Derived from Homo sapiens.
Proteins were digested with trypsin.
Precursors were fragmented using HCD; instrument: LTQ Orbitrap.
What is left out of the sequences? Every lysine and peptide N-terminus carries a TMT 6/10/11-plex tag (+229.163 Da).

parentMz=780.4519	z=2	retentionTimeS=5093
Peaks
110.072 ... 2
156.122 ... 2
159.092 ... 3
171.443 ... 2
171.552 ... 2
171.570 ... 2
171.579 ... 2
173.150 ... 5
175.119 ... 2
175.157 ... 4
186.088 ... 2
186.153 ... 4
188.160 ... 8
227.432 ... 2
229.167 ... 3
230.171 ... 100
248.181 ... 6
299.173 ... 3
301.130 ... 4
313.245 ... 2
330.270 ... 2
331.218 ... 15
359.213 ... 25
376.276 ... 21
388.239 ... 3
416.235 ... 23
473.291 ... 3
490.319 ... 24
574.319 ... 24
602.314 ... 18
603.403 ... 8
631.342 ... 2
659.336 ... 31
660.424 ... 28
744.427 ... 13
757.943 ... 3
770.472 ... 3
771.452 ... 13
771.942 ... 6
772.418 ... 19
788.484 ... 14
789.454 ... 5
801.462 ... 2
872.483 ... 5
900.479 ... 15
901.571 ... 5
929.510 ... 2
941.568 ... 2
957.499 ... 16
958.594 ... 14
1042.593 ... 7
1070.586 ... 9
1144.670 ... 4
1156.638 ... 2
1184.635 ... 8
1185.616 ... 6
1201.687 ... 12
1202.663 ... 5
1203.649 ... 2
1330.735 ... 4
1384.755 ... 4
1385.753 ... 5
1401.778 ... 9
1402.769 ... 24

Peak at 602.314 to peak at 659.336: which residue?
The interval measures 57.022 and matches glycine (G), residue mass 57.021.

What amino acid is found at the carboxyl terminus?
Lysine, K.

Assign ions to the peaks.
y1 +K (376.276), y2 +N (490.319), y3 +L (603.403), y4 +G (660.424), y5 +Q (788.484), y6 +L (901.571), y7 +G (958.594), y8 +W (1144.670), y9 +G (1201.687), b1 +E (359.213), b2 +G (416.235), b3 +W (602.314), b4 +G (659.336), b5 +L (772.418), b6 +Q (900.479), b7 +G (957.499), b8 +L (1070.586), b9 +N (1184.635), y2-NH3 (473.291), y7-NH3 (941.568), a1 (331.218), a2 (388.239), a3 (574.319), a4 (631.342), a5 (744.427), a6 (872.483), a7 (929.510), a8 (1042.593), a9 (1156.638), precursor-H2O++ (771.452), precursor-NH3++ (771.942), int. QG (186.088), int. GLQ (299.173), int. GWG (301.130), imm(W) (159.092), cleaved tag (230.171)

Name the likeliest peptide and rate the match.
EGWGLQGLNK 99%